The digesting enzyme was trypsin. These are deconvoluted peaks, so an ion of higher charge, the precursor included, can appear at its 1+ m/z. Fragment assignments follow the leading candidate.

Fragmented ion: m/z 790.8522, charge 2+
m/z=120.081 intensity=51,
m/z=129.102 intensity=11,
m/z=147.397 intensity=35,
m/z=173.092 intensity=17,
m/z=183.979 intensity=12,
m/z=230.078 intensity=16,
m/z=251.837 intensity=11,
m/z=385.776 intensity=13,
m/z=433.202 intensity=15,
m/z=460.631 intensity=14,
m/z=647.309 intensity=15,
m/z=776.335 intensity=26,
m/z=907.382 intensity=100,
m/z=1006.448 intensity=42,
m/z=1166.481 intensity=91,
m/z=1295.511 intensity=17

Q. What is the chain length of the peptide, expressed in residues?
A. Residue count: 13.

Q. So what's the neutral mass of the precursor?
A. 1579.690 Da, calculated as (m/z − 1.00728) × 2.

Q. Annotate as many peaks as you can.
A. y3 433.20, y6 776.34, y7 907.38, y8 1006.45, y9 1166.48, y10 1295.51, b2 173.09

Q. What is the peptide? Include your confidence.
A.
1. TALEC[+57.0215]VMEVDEER (near certain, 99%)

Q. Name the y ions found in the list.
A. y3, y6, y7, y8, y9 and y10.

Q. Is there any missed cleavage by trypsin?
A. No, none.

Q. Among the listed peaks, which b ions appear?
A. b2.